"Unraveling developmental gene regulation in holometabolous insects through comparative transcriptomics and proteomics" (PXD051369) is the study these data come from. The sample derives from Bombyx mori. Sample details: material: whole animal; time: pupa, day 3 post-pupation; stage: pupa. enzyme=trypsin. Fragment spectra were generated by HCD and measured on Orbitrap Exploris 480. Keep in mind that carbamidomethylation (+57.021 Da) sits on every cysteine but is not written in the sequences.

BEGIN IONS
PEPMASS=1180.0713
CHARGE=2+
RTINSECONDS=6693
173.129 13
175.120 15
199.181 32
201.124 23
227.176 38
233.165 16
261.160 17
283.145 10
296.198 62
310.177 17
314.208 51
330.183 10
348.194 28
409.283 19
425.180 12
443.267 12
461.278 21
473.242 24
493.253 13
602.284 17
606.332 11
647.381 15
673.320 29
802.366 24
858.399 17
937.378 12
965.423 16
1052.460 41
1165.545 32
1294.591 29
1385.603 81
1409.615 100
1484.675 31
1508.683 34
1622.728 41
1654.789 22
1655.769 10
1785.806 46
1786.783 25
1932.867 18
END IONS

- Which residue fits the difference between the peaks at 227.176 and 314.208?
  The gap amounts to 87.032; the matching residue is serine (S) at residue mass 87.032.

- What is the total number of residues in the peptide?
  Its length is 19 residues.

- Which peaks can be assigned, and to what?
  1409.62	y11
296.20	b3-H2O
314.21	b3
1785.81	y14
1052.46	y8
1622.73	y13
227.18	b2
1508.68	y12
199.18	a2
1165.55	y9
1294.59	y10
673.32	y5
348.19	internal SLF
473.24	y3
802.37	y6
201.12	internal LS
461.28	internal LSLF
409.28	b4-H2O
1932.87	y15
310.18	y2
261.16	internal LF
602.28	y4
965.42	y7
233.17	internal LF-CO
173.13	internal LS-CO
330.18	internal SLF-H2O

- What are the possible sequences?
  1) ILSLFYNVN[Deamidated]EISYEAEYYK - 99%